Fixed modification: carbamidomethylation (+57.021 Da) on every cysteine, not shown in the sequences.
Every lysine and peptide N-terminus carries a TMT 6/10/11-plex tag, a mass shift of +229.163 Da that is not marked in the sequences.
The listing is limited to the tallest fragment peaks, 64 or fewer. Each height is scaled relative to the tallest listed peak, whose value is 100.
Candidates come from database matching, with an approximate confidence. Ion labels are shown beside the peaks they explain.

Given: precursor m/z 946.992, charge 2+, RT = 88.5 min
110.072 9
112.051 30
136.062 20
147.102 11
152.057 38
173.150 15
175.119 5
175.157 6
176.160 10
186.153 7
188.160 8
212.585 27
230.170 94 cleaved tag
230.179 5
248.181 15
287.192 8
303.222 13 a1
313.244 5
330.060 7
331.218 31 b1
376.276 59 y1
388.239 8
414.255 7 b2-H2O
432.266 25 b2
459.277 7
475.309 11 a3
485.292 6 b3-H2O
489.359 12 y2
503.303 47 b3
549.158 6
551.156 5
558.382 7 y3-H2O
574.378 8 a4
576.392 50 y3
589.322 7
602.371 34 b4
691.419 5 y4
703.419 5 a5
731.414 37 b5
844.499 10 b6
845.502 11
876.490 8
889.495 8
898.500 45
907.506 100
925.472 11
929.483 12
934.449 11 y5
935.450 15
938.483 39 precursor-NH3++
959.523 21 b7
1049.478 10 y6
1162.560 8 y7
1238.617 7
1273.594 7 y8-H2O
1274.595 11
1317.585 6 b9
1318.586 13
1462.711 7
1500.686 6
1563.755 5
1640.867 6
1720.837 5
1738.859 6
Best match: TTAVEIDY[+79.9663]DSLK
Estimated probability: 0.99
Elemental formula: C75[13C]8H136N15[15N]2O30P
Calculated monoisotopic mass: 1891.9586 Da
Protein match: FYN-binding protein 1 (FYB1, O15117)
Organism: Homo sapiens

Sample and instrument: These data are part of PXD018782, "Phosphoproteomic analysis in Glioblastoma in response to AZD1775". The sample under study is from Homo sapiens. Sample details: strain: patient-derived xenograft line GBM22; material: glioblastoma xenograft tumour tissue; health: glioblastoma; method: TMT6plex labelling. Proteolysis was carried out with trypsin. Ions fragmented via HCD.